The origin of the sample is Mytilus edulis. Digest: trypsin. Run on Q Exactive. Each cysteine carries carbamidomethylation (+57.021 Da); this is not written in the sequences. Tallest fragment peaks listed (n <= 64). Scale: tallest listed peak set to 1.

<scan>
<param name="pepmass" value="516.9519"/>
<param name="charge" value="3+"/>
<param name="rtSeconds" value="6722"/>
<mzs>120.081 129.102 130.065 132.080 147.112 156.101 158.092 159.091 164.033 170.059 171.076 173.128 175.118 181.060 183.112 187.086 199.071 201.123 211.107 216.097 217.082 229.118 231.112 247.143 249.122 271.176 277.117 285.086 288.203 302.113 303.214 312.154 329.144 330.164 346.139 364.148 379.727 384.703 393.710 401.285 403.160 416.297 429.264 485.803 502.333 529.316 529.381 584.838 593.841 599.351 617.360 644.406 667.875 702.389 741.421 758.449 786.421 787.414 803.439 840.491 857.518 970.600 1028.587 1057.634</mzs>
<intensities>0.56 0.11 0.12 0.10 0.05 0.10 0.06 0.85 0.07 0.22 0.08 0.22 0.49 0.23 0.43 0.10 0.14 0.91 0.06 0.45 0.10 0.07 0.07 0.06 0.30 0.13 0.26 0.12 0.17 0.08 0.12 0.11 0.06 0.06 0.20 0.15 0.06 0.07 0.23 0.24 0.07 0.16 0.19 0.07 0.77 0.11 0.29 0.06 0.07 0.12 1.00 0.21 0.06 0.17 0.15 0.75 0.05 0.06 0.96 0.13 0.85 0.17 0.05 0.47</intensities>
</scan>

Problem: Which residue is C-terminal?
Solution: Residue: arginine (R).

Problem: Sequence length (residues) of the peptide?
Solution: Residues: 13.

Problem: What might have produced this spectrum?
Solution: {"SQFESIVNDLIKR": "99%"}

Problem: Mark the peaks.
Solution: 120.081 -> immonium F; 158.092 -> y1-NH3; 175.118 -> y1; 199.071 -> b2-NH3; 216.097 -> b2; 303.214 -> y2; 312.154 -> int(ESI-H2O); 329.144 -> int(VND); 330.164 -> int(ESI); 346.139 -> b3-NH3; 364.148 -> int(FES); 379.727 -> y6++; 416.297 -> y3; 429.264 -> y7++; 485.803 -> y8++; 529.316 -> y9++; 529.381 -> y4; 584.838 -> y10-H2O++; 593.841 -> y10++; 644.406 -> y5; 741.421 -> y6-NH3; 758.449 -> y6; 840.491 -> y7-NH3; 857.518 -> y7; 970.600 -> y8; 1057.634 -> y9
Apparently also in the isolation window: EVWDTLLR (2+, m/z 516.28): 229.118 -> b2; 288.203 -> y2; 401.285 -> y3; 502.333 -> y4; 617.360 -> y5; 803.439 -> y6